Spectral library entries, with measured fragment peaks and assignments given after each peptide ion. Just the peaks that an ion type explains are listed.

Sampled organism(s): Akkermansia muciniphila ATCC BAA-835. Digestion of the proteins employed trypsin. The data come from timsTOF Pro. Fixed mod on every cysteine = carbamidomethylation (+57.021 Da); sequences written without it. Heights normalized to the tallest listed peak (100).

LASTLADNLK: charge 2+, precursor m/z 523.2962
302.17 = 3 [int STL] / 337.19 = 6 [y6 2+]
355.20 = 6 [b4-H2O] / 374.24 = 14 [y3]
414.20 = 5 [int LADN] / 468.28 = 7 [b5-H2O]
472.24 = 5 [y4-NH3] / 489.27 = 18 [y4]
514.30 = 13 [parent-H2O 2+] / 514.79 = 15 [parent-H2O 2+ iso1]
560.30 = 60 [y5] / 673.39 = 57 [y6]
774.43 = 31 [y7] / 843.45 = 8 [y8-H2O]
861.47 = 100 [y8] / 914.49 = 12 [y9-H2O]
932.50 = 32 [y9]
Posterior probability: 0.99

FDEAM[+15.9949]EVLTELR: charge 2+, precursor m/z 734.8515
417.24 = 15 [y3] / 463.18 = 10 [b4]
518.29 = 33 [y4] / 603.80 = 6 [y10 2+]
631.37 = 21 [y5] / 702.85 = 13 [parent-CH4SO 2+]
730.44 = 14 [y6] / 739.26 = 7 [b6]
859.49 = 20 [y7] / 1006.53 = 4 [y8]
1077.56 = 4 [y9] / 1468.70 = 100 [parent]
Posterior probability: 0.99

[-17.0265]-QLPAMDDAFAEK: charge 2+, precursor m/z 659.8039
258.15 = 1 [y2-H2O] / 276.15 = 4 [y2]
300.14 = 2 [int PAM] / 322.18 = 14 [b3]
347.19 = 2 [y3] / 393.21 = 12 [b4]
415.16 = 4 [int PAMD] / 494.26 = 2 [y4]
524.25 = 1 [b5] / 530.19 = 3 [int PAMDD]
565.30 = 3 [y5] / 601.23 = 2 [int PAMDDA]
680.32 = 4 [y6] / 795.35 = 19 [y7]
825.34 = 2 [b8] / 926.39 = 14 [y8]
997.42 = 9 [y9] / 1094.48 = 100 [y10]
Posterior probability: 0.99

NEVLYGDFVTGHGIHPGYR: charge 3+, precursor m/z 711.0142
216.10 = 5 [a2] / 226.08 = 5 [b2-H2O]
244.09 = 39 [b2] / 343.16 = 37 [b3]
428.25 = 2 [a4] / 439.22 = 2 [b4-NH3]
456.24 = 18 [b4] / 492.25 = 27 [y4]
497.25 = 3 [y9 2+] / 597.31 = 5 [y11 2+]
619.31 = 7 [b5] / 629.31 = 5 [y5]
676.32 = 2 [b6] / 799.42 = 9 [y7]
936.47 = 2 [y8] / 993.50 = 3 [y9]
1193.60 = 18 [y11] / 1340.68 = 17 [y12]
1455.71 = 18 [y13] / 1512.73 = 67 [y14]
1675.79 = 100 [y15] / 1788.87 = 98 [y16]
1887.94 = 62 [y17] / 2131.02 = 42 [parent]
Posterior probability: 0.99